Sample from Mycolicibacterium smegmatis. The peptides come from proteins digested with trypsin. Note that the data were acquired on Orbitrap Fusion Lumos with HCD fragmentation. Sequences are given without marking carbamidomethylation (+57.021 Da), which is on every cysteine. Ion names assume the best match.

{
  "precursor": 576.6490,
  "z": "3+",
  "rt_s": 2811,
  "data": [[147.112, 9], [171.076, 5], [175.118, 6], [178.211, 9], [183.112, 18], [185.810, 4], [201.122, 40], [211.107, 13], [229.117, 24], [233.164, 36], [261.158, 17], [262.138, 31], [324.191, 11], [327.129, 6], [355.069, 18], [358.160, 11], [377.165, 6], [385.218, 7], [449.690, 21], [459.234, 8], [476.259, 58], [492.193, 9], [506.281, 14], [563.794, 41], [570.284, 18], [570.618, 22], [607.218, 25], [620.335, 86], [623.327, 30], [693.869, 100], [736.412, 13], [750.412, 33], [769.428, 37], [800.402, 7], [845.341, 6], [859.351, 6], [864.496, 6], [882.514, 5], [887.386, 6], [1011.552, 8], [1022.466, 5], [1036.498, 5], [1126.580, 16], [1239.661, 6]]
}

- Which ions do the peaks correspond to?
  147.11 [y1], 769.43 [y7], 385.22 [y7(2+)], 882.51 [y8], 1011.55 [y9], 506.28 [y9(2+)], 1126.58 [y10], 563.79 [y10(2+)], 1239.66 [y11], 620.34 [y11(2+)], 693.87 [y12(2+)], 750.41 [y13(2+)], 229.12 [b2], 864.50 [y8-H2O], 211.11 [b2-H2O], 324.19 [b3-H2O], 201.12 [a2], 233.16 [internal IF-CO], 261.16 [internal IF], 358.16 [internal LDE], 623.33 [internal PRNPTG]

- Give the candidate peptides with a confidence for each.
  EVIFLDELPRNPTGK
Assignment confidence: near certain
Other candidates: none

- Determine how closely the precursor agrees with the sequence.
  -0.1 ppm, based on a calculated m/z of 576.6491.